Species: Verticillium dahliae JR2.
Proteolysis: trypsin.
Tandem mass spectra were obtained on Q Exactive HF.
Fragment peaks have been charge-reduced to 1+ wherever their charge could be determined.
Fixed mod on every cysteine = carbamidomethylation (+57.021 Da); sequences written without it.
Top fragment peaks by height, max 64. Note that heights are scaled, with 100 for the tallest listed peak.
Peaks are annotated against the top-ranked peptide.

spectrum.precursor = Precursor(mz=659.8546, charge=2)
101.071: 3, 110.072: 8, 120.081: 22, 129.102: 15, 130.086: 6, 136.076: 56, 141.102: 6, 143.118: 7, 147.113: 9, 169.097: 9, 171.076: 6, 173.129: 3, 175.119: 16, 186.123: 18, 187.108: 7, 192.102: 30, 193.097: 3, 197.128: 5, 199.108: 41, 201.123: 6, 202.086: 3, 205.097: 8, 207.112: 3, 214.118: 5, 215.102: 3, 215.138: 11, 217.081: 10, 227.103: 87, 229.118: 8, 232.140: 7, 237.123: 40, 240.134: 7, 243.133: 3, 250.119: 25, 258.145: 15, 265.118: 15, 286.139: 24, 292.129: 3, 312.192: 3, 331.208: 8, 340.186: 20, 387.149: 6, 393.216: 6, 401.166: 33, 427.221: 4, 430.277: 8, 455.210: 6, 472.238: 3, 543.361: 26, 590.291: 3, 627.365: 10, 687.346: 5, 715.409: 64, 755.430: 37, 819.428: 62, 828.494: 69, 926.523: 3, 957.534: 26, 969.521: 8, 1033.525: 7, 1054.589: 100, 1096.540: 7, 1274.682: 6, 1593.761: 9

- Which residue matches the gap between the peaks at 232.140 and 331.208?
  Between the peaks lies a gap of 99.068, matching valine (V), for which the residue mass is 99.068.

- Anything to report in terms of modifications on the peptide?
  No, none.

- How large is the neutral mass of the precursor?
  A neutral mass of 1317.695 Da follows from (m/z − 1.00728) × 2.

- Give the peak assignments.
  y1 = 175.119; y2 = 232.140; y3 = 331.208; y4 = 430.277; y5 = 543.361; y7 = 715.409; y8 = 828.494; y9 = 957.534; y10 = 1054.589; b2 = 265.118; a2 = 237.123; internal IGD = 286.139; internal PEI = 340.186; immonium Y = 136.076

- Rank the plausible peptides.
  YTPEIGDLVVGR (firm)

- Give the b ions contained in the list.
  b2.

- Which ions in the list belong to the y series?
  y1, y2, y3, y4, y5, y7, y8, y9 and y10.